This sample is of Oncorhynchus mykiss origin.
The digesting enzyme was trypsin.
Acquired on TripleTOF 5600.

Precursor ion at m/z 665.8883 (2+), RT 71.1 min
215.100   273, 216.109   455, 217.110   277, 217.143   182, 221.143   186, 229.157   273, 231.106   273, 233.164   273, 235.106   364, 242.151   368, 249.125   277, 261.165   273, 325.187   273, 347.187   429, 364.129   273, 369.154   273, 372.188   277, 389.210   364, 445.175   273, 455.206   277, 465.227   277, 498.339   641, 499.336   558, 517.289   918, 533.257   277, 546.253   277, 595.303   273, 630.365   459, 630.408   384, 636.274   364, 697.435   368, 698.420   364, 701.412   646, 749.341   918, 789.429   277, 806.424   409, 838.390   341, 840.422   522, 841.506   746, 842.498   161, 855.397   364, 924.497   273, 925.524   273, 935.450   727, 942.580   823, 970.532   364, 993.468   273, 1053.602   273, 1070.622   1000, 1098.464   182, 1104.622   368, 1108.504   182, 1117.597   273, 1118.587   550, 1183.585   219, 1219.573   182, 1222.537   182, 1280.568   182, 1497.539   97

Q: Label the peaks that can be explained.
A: 347.19 = y3 +AEK; 517.29 = y5 +GL; 942.58 = y9; 1070.62 = y10 +Q; 261.17 = b2 +FL; 630.37 = b5 +QQL; 701.41 = b6 +A; 925.52 = y9-NH3; 1053.60 = y10-NH3; 372.19 = b3-NH3; 233.16 = a2; 242.15 = int ALG

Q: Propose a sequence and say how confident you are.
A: FLQQLALGLAEK - high

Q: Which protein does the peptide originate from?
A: Globin domain-containing protein (LOC110486351, A0A8C7T089), residues 214 to 225 (not unique: other genes encoding it, 2).